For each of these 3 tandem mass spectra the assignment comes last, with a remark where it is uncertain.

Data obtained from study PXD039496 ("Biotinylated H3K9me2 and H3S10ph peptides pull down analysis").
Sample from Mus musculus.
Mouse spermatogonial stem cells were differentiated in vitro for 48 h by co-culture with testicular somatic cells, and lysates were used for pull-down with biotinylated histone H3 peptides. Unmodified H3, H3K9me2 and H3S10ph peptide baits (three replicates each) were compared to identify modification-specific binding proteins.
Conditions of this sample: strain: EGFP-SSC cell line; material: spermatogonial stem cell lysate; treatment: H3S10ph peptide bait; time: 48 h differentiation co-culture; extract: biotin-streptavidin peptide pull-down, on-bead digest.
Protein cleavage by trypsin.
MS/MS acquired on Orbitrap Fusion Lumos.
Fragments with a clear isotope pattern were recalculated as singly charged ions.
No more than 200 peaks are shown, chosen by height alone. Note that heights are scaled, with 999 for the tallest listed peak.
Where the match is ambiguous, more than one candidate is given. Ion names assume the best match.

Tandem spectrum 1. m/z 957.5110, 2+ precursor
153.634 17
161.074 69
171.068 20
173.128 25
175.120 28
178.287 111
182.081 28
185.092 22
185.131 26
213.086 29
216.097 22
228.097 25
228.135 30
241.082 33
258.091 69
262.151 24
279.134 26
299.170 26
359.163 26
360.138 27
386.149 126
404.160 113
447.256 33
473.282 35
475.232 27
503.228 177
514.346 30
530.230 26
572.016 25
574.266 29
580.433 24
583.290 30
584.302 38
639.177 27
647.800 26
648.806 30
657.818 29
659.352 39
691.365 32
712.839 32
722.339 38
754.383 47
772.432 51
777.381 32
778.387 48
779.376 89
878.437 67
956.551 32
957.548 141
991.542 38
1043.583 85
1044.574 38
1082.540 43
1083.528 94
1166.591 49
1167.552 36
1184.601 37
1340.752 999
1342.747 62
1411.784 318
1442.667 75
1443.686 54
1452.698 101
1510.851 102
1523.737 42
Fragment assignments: 161.074 = a1+, 175.120 = y1+, 185.092 = PS internal, 216.097 = SQ internal, 228.135 = QV internal, 258.091 = b2-H2O+, 299.170 = QVA internal, 386.149 = b3-H2O+, 404.160 = b3+, 473.282 = y5+, 475.232 = a4+, 503.228 = b4+, 574.266 = b5+, 659.352 = y7+, 772.432 = y8+, 1043.583 = y11+, 1340.752 = y14+, 1411.784 = y15+, 1510.851 = y16+
Possible sequences:
* (+57.02)-MSQVAPSLSALIGEAVGAR (low, 40%)

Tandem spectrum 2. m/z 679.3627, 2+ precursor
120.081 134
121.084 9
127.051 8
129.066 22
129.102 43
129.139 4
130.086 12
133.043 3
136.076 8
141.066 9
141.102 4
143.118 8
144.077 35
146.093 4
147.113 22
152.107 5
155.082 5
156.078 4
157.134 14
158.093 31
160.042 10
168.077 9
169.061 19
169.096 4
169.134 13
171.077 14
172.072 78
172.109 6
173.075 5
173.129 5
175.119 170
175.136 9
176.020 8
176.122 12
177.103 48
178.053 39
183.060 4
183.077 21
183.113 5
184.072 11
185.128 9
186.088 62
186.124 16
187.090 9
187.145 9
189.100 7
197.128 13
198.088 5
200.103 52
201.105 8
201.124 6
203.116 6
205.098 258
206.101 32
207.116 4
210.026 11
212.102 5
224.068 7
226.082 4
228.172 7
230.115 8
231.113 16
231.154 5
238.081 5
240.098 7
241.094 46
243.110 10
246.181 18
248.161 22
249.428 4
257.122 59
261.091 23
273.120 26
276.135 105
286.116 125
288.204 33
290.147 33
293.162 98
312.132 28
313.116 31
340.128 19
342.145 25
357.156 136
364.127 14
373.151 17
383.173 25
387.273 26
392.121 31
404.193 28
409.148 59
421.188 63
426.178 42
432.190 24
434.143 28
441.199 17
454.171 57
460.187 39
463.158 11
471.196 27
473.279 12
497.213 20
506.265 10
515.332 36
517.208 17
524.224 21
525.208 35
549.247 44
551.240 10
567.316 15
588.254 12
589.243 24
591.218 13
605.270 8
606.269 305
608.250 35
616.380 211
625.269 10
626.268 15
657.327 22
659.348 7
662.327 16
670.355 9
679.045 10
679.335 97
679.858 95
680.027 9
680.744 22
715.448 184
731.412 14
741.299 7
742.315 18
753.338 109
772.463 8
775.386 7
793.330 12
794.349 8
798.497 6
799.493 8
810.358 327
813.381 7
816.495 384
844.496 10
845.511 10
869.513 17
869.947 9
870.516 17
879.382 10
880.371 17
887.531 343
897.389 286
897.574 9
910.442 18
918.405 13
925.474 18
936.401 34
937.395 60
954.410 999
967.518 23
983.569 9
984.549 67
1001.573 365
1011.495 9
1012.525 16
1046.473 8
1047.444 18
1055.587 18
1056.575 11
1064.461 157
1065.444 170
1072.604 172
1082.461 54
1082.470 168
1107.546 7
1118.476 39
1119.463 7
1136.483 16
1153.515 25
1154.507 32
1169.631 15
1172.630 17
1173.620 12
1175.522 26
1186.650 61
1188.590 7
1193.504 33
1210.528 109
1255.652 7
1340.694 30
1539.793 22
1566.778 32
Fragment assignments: 144.077 = a2+, 158.093 = y1-NH3+, 172.072 = b2+, 173.075 = b2+ M+1, 173.129 = TV-CO internal, 175.119 = y1+, 176.122 = y1+ M+1, 183.113 = TV-H2O internal, 186.088 = NA internal, 187.090 = NA internal M+1, 201.124 = TV internal, 212.102 = TQ-H2O internal, 230.115 = TQ internal, 243.110 = GNA internal, 257.122 = ANA internal, 286.116 = b3+, 288.204 = y2+, 340.128 = b4-NH3+, 357.156 = b4+, 387.273 = y3+, 454.171 = b5-NH3+, 471.196 = b5+, 515.332 = y4+, 524.224 = b6-H2O+, 525.208 = b6-NH3+, 616.380 = y5+, 625.269 = b7-H2O+, 670.355 = precursor-H2O++, 715.448 = y6+, 816.495 = y7+, 869.513 = y8-H2O+, 870.516 = y8-NH3+, 887.531 = y8+, 983.569 = y9-H2O+, 984.549 = y9-NH3+, 1001.573 = y9+, 1055.587 = y10-NH3+, 1072.604 = y10+, 1169.631 = y11-NH3+, 1186.650 = y11+
Possible sequences:
* (+57.02)-GGNANATVTQVLR (low, 60%)

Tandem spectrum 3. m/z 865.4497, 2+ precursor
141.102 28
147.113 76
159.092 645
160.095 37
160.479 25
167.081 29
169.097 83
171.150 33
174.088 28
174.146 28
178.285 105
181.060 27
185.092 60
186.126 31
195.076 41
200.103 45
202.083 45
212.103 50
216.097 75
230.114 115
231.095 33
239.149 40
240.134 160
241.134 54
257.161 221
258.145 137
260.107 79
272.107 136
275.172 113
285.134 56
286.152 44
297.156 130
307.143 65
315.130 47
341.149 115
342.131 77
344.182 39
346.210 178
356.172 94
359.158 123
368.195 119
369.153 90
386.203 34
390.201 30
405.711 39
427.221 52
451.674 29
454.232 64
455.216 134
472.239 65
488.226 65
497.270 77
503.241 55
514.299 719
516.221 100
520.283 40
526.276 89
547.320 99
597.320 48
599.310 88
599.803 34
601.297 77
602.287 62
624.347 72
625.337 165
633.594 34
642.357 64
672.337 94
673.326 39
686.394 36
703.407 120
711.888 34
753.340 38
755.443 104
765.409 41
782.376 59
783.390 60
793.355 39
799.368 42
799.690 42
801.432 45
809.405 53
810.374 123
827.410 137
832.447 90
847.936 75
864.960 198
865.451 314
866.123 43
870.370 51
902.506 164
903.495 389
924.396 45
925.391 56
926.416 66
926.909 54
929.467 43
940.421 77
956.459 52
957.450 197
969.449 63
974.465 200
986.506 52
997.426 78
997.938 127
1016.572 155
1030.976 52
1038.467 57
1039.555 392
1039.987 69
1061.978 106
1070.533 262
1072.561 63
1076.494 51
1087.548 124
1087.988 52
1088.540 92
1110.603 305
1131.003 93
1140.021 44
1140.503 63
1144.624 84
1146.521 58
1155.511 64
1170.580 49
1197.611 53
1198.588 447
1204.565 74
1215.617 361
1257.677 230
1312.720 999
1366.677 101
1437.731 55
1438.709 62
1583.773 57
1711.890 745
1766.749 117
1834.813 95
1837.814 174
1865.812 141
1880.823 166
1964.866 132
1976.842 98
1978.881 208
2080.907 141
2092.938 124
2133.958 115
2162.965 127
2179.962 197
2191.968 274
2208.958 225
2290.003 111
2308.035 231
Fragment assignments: 147.113 = y1+, 212.103 = b2-H2O+, 230.114 = b2+, 240.134 = PAA internal, 257.161 = y2-H2O+, 258.145 = y2-NH3+, 275.172 = y2+, 297.156 = QPA internal, 341.149 = b3-H2O+, 342.131 = b3-NH3+, 344.182 = TEL internal, 346.210 = y3+, 356.172 = FAH internal, 359.158 = b3+, 368.195 = QPAA internal, 390.201 = ELF internal, 454.232 = b4-H2O+, 455.216 = b4-NH3+, 472.239 = b4+, 497.270 = y5-NH3+, 503.241 = FAHF internal, 514.299 = y5+, 520.283 = y9++, 526.276 = HFIQ internal, 599.310 = b10-H2O++, 599.803 = b10-NH3++, 601.297 = b5-H2O+, 602.287 = b5-NH3+, 625.337 = y6-NH3+, 642.357 = y6+, 672.337 = b6-H2O+, 673.326 = b6-NH3+, 755.443 = y7+, 783.390 = b14-NH3++, 809.405 = b7-H2O+, 810.374 = b7-NH3+, 827.410 = b7+, 864.960 = precursor++, 902.506 = y8+, 956.459 = b8-H2O+, 957.450 = b8-NH3+, 974.465 = b8+, 1039.555 = y9+, 1070.533 = b9-NH3+, 1087.548 = b9+, 1110.603 = y10+, 1197.611 = b10-H2O+, 1198.588 = b10-NH3+, 1215.617 = b10+, 1257.677 = y11+, 1366.677 = b12-NH3+, 1437.731 = b13-NH3+
Possible sequences:
* QTELFAHFIQPAAQK at M+1 (high, 90%)
Calculated mass: 1727.8995 Da
Share of listed intensity explained: 41%
Protein's organism: Mus musculus